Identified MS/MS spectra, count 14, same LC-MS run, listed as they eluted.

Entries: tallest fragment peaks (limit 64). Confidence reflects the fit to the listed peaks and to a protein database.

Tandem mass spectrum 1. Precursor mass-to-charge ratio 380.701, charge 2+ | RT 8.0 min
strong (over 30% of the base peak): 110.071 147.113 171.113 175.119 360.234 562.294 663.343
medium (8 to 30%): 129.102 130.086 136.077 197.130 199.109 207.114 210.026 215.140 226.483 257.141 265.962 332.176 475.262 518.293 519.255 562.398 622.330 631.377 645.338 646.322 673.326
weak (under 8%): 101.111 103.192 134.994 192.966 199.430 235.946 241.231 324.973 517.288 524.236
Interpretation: PTSDKGR - very high
Peak labels: y6 663.343, y5 562.294, y3 360.234, a2 171.113, y1 175.119, y4 475.262, y6 2+ 332.176, b2 199.109, y6-NH3 646.322

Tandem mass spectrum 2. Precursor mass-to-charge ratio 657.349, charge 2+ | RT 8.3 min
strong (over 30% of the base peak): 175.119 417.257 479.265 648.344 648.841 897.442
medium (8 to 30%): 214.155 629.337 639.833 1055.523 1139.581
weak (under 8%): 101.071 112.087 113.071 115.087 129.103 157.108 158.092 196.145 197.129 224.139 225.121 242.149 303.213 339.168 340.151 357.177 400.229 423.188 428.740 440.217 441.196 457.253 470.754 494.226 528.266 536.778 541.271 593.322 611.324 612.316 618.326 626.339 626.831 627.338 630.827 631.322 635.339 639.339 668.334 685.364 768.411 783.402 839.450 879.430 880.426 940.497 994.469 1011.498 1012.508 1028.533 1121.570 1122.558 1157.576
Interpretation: QLDTARPDNKR - very high
Peak labels: prec-NH3 2+ 648.841, prec-H2O 2+ 648.344, y8 2+ 479.265, y1 175.119, y3 417.257, b8 897.442, b10 1139.581, y5 629.337, a2 214.155, y9-NH3 1055.523, b6 685.364, y9 2+ 536.778, b10-NH3 1122.558, y3-NH3 400.229, b8-H2O 879.430, y8-NH3 940.497, b6-NH3 668.334, y5-H2O 611.324, y7-NH3 839.450, y2 303.213, b10-H2O 1121.570, y8-NH3 2+ 470.754, y9-NH3 2+ 528.266, y6-NH3 768.411, R-NH3 immonium 112.087, b3-H2O 339.168, b2 242.149, b4-NH3 441.196, a1 101.071, y5-NH3 612.316, b2-NH3 225.121, y1-NH3 158.092, b3-NH3 340.151, y7 2+ 428.740, b2-H2O 224.139, y1-H2O 157.108, b3 357.177, y10 2+ 593.322, b4-H2O 440.217

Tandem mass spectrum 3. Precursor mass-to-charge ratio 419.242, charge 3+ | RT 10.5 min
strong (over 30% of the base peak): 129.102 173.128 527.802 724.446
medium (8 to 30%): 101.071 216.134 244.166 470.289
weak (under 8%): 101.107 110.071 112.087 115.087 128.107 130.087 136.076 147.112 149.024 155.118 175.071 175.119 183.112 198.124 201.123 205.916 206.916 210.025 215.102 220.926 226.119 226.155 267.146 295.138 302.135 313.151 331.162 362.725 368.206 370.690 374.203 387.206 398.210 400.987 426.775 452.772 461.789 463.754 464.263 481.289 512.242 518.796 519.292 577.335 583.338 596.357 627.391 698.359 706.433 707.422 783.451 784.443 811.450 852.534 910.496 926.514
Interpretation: TVDSKPNRLPK as its M+1 isotope - high
Peak labels: a2 173.128, y1-H2O 129.102, y6 724.446, y9 2+ 527.802, y8 2+ 470.289, int SK 216.134, y2 244.166, b2 201.123, y6 2+ 362.725, y7 2+ 426.775, y6-NH3 707.422, y9-NH3 2+ 519.292, y10 2+ 577.335, int DSK-H2O 313.151, int SK-H2O 198.124, int PNRL 481.289, y9-H2O 2+ 518.796, y5 627.391, int PNR 368.206, y1 147.112, int VD 215.102, y2-H2O 226.155, int DSK 331.162, y1-NH3 130.087, R-NH3 immonium 112.087, y7 852.534, b2-H2O 183.112, K immonium 101.107, int VDS 302.135

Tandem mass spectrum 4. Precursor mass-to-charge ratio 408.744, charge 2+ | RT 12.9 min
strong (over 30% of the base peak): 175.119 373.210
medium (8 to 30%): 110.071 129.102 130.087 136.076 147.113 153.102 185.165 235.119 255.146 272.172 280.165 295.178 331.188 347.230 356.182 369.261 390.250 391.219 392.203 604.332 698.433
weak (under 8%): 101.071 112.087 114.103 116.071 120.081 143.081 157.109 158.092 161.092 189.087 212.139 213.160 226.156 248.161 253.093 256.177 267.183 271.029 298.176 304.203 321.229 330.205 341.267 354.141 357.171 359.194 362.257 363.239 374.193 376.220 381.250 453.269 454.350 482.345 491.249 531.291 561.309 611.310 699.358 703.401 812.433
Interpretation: LVIDQTK - very high
Peak labels: a2 185.165, y1-H2O 129.102, y5 604.332, y1 147.113, y1-NH3 130.087, y4 491.249, b2 213.160, y6 703.401, y2 248.161, Q immonium 101.071, y3 376.220, y3-NH3 359.194

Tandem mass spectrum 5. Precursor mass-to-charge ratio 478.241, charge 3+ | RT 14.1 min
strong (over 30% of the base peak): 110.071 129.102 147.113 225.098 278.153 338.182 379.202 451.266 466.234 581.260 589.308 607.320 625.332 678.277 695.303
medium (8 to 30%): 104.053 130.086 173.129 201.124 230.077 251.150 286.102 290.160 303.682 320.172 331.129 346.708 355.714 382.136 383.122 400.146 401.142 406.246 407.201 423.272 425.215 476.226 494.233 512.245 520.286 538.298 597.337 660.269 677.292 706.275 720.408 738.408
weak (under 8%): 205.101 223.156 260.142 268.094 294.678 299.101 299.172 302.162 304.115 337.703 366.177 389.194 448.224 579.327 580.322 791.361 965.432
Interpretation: LSHLSSLNDSTMK - very high
Peak labels: y6 695.303, b3 338.182, b6-H2O 607.320, y5 581.260, y1 147.113, y4 466.234, y6-NH3 678.277, b6 625.332, y2 278.153, int SH 225.098, H immonium 110.071, b4 451.266, y1-H2O 129.102, y3 379.202, y1-NH3 130.086, b3-H2O 320.172, int ND 230.077, M immonium 104.053, a2 173.129, b5-H2O 520.286, b5 538.298, int HL 251.150, int DST-H2O 286.102, int SHLS 425.215, b7-H2O 720.408, a4 423.272, b2 201.124, a6 597.337, b7 738.408, y6-H2O 677.292, y7-NH3 791.361, y4-H2O 448.224, int HL-CO 223.156, y2-H2O 260.142, y9-NH3 965.432, int DST 304.115

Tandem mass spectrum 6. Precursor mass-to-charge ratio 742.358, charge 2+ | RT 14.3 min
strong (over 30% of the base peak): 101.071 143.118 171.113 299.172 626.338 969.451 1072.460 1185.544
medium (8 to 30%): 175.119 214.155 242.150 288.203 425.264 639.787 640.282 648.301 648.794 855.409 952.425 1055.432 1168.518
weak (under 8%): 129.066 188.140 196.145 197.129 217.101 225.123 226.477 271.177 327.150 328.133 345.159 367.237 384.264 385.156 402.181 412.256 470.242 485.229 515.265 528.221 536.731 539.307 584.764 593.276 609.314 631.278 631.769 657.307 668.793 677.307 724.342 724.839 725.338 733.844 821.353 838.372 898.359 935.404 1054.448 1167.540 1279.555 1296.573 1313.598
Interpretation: GLQLCNNDSNHLR - very high
Peak labels: y9 1072.460, Q immonium 101.071, y10 1185.544, a2 143.118, b3 299.172, y8 969.451, y5 626.338, b2 171.113, y11-NH3 2+ 648.794, y7 855.409, y11-H2O 2+ 648.301, y1 175.119, y9-NH3 1055.432, y2 288.203, y10-NH3 1168.518, y3 425.264, int LQ-CO 214.155, int LQ 242.150, y8-NH3 952.425, prec-NH3 2+ 733.844, y11 1313.598, y11-NH3 1296.573, y10 2+ 593.276, y4 539.307, y9 2+ 536.731, b4 412.256, b7-H2O 725.338, a3 271.177, y11 2+ 657.307, y10-NH3 2+ 584.764, y9-NH3 2+ 528.221, y8 2+ 485.229, y10-H2O 1167.540, b5 515.265, y9-H2O 1054.448, y6-NH3 724.342, int QLC 345.159, y5-NH3 609.314, int LC 217.101, a4 384.264

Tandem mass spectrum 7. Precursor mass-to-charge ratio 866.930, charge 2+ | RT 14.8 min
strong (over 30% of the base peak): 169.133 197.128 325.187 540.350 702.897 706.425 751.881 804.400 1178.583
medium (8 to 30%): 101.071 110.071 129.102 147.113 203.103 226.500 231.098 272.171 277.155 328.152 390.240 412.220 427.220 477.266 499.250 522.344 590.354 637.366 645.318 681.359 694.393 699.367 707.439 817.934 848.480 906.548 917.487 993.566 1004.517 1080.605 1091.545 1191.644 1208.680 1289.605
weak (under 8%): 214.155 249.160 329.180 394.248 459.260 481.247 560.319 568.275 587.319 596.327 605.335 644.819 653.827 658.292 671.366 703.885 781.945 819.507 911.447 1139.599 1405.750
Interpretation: TEPVQSSSLPS[+79.9663]PPAKK - very high
Peak labels: y5 540.350, y7-H3PO4 706.425, y14-H3PO4 2+ 702.897, y14 2+ 751.881, int PVQ 325.187, y7 804.400, int PV-CO 169.133, int PV 197.128, y11 1178.583, b2 231.098, a2 203.103, y11-H3PO4 1080.605, y12-NH3 1289.605, prec-H3PO4 2+ 817.934, y10 1091.545, y10-H3PO4 993.566, y9 1004.517, y9-H3PO4 906.548, y12-NH3 2+ 645.318, y1-H2O 129.102, Q immonium 101.071, b3 328.152, int PVQS 412.220, y1 147.113, b4 427.220, y8 917.487, int PVQSS 499.250, b9-H2O 911.447, y12-H2O 2+ 644.819, y12 2+ 653.827, int PS[+79.9663]PPAK 658.292, y8-H3PO4 819.507, int PPAK 394.248

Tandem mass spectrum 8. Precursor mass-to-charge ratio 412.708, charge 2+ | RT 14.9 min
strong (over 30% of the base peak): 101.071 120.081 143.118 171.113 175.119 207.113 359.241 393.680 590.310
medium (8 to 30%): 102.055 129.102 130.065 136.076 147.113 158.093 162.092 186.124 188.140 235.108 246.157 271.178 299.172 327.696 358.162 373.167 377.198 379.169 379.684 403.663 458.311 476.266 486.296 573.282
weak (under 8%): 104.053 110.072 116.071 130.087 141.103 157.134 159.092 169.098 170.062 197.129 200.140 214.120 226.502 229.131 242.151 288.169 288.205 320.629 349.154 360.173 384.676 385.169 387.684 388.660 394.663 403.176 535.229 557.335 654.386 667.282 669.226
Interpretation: SFNVMAR - very high
Peak labels: a2 207.113, F immonium 120.081, y5 590.310, y1 175.119, y3 377.198, y4 476.266, y5-NH3 573.282, y2 246.157, b2 235.108, y1-NH3 158.093, y3-NH3 360.173, y2-NH3 229.131, b3 349.154, M immonium 104.053

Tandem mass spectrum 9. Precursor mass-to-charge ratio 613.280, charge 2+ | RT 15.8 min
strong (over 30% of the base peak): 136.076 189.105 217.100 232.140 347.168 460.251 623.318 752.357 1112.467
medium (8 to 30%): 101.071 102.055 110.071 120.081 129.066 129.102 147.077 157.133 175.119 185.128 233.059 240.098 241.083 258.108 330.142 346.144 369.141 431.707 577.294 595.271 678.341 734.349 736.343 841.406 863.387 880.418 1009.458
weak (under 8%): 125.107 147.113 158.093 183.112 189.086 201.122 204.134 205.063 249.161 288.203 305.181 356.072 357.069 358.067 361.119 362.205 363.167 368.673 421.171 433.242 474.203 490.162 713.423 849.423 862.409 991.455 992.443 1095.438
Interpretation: LCEQEYLDGR - very high
Peak labels: y2 232.140, y3 347.168, y5 623.318, y6 752.357, y4 460.251, Y immonium 136.076, y9 1112.467, b2 217.100, a2 189.105, y7 880.418, y8 1009.458, int EQ-H2O 240.098, y7-NH3 863.387, y1 175.119, E immonium 102.055, int EQ 258.108, Q immonium 101.071, y7-H2O 2+ 431.707, int CE 233.059, y3-NH3 330.142, b3 346.144, y6-H2O 734.349, y9-NH3 1095.438, int CEQ 361.119, y8-H2O 991.455, y7-H2O 862.409, int CE-CO 205.063, int CEQE 490.162, b4 474.203, y1-NH3 158.093, int QEY 421.171

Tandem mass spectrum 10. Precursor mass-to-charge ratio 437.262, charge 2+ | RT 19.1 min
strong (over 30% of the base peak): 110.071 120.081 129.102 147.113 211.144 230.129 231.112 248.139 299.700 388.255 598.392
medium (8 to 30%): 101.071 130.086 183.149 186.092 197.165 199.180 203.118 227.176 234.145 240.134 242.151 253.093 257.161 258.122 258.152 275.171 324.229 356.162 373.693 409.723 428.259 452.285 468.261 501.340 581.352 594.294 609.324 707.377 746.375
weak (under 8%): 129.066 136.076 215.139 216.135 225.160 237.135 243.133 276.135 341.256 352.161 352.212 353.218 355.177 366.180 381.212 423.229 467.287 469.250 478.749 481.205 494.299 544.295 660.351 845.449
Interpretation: QFPLLQK - very high
Peak labels: y5 598.392, y1-H2O 129.102, F immonium 120.081, y5 2+ 299.700, a2 248.139, y1 147.113, y3 388.255, int PL 211.144, int PL-CO 183.149, y1-NH3 130.086, y4 501.340, y2 275.171, a1 101.071, b4-H2O 468.261, prec-H2O 2+ 428.259, int LL-CO 199.180, int PLLQ 452.285, int PLL 324.229, y2-H2O 257.161, int LQ 242.151, b2-H2O 258.122, b3-NH3 356.162, int LL 227.176, b2 276.135, b3-H2O 355.177

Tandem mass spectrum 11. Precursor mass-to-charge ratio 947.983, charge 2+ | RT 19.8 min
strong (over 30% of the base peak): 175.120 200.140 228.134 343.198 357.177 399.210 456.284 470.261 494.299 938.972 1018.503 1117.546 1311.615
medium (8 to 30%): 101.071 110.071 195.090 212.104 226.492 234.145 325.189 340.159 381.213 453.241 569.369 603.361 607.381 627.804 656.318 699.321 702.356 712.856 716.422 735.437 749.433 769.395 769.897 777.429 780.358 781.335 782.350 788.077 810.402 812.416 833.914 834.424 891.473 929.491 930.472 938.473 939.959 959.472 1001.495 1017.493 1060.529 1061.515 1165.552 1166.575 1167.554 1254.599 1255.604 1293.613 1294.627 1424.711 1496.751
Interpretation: NIELIGHGTFLNADHSR as its M+1 isotope - very high
Peak labels: b3 357.177, y12 1311.615, b2 228.134, y3 399.210, y10 1117.546, prec-NH3 2+ 938.972, a2 200.140, y1 175.120, b4 470.261, y13 1424.711, y11 13C 1255.604, y11 1254.599, y12 2+ 656.318, y11 2+ 627.804, prec-H2O 2+ 938.473, y12-H2O 13C 1294.627, H immonium 110.071, y14 2+ 13C 769.897, y6 699.321, y12-H2O 1293.613, y13 2+ 712.856, b7 777.429, y15 2+ 833.914, b4-NH3 453.241, y14 2+ 769.395, y8 959.472, y7 812.416, int GH 195.090, y9 1060.529, a7 749.433

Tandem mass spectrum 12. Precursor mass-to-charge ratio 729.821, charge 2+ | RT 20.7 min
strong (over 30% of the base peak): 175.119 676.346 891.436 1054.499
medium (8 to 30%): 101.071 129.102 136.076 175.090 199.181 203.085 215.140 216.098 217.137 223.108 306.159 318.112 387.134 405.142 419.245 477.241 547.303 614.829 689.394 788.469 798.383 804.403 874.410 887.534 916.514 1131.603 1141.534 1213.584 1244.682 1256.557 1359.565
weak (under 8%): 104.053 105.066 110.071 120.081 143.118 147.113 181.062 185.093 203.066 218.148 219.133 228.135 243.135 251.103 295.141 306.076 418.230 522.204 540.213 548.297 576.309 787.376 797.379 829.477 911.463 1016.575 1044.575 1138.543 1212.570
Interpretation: VCDSYSQEQIMR - very high
Peak labels: y7 891.436, y8 1054.499, y1 175.119, y5 676.346, Y immonium 136.076, int SQ 216.098, y6 804.403, a2 175.090, y9 1141.534, y10 1256.557, y11 1359.565, b2 203.085, y2 306.159, y4 547.303, b3 318.112, y3 419.245, b4 405.142, Q immonium 101.071, b4-H2O 387.134, y7-NH3 874.410, int SY-CO 223.108, int DS 203.066, int CDS 306.076, y6-NH3 787.376, int SY 251.103, M immonium 104.053

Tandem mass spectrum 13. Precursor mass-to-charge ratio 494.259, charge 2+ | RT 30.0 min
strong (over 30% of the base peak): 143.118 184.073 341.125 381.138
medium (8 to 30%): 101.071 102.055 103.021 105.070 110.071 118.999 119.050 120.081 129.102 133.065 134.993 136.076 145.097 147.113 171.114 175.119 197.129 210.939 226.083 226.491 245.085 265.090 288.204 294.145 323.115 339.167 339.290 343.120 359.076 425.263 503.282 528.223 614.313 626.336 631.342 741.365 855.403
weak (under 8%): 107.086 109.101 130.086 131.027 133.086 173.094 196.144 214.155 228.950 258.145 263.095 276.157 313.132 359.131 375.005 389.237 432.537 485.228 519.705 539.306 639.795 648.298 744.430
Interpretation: ENLQNLEK - high
Peak labels: Q immonium 101.071, y1-H2O 129.102, y1 147.113, a1 102.055, y5-NH3 614.313, b3-H2O 339.167, b2-H2O 226.083, y4 503.282, y5 631.342, y6 744.430, y2-H2O 258.145, y2 276.157, y1-NH3 130.086, y3 389.237, b4 485.228

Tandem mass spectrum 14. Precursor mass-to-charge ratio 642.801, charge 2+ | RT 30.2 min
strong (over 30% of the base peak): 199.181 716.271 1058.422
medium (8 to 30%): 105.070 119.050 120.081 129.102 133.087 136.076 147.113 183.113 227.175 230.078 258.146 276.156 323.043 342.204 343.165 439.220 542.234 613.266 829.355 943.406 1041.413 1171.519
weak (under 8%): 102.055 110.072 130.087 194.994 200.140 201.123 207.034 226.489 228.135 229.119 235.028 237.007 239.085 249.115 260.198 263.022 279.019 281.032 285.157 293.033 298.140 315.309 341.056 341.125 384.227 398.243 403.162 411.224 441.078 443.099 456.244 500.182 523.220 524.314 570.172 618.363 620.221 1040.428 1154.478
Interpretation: ILDNICACYEK - very high
Peak labels: a2 199.181, y9 1058.422, y6 716.271, b2 227.175, y8 943.406, y3 439.220, y7 829.355, y4 542.234, y10 1171.519, y1-H2O 129.102, int DN 230.078, y5 613.266, y1 147.113, Y immonium 136.076, y2 276.156, y9-NH3 1041.413, y2-H2O 258.146, b3 342.204, int NI-CO 200.140, y1-NH3 130.087, int NI 228.135, b4 456.244, int LD 229.119, int LD-CO 201.123, y9-H2O 1040.428, E immonium 102.055, y10-NH3 1154.478

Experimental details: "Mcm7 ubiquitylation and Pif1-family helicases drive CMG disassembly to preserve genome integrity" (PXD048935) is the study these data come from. Source organism: Saccharomyces cerevisiae. Sample details: strain: W303 background; material: cell extract immunoprecipitate; time: mid S-phase; extract: IgG immunoprecipitation, gel lane cut into 40 slices. Enzymatic digestion was performed using trypsin. The spectra were recorded on Orbitrap Exploris 480.